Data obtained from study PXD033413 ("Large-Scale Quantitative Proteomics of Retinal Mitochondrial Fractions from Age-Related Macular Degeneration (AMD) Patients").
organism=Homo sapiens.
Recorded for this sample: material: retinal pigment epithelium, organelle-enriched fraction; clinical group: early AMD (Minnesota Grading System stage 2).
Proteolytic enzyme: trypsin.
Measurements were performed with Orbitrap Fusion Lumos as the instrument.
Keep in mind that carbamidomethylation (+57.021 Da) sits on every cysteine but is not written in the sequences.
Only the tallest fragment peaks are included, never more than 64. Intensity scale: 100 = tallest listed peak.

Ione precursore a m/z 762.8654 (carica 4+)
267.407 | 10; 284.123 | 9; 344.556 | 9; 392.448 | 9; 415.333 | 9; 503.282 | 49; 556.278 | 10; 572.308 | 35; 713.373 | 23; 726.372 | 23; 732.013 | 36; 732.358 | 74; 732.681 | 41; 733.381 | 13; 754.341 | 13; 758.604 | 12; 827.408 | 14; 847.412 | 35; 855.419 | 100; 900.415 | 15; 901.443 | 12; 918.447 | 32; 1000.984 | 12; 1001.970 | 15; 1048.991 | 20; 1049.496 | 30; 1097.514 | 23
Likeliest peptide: KGASDLPGEPPAEGAAHTASSAQADCTARPK [fairly high, 90%]
Mods: only the fixed ones; Calculated monoisotopic mass: 3047.4367 Da; Share of listed intensity explained: 69%; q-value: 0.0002; From protein: Beta/gamma crystallin domain-containing protein 1 (CRYBG1, Q9Y4K1); Organism: Homo sapiens; Neutral mass: 3047.432 Da
Peak labels: int PGE (284.123), b6+ (572.308), b8+ (726.372), y22+++ (732.013), y14++ (732.358), precursor-NH3++++ (758.604), y16-H2O++ (827.408), y7+ (847.412), b9+ (855.419), y18++ (900.415), y8+ (918.447), b22++ (1001.970), y21++ (1048.991), y21++ isotope (1049.496), y22++ (1097.514)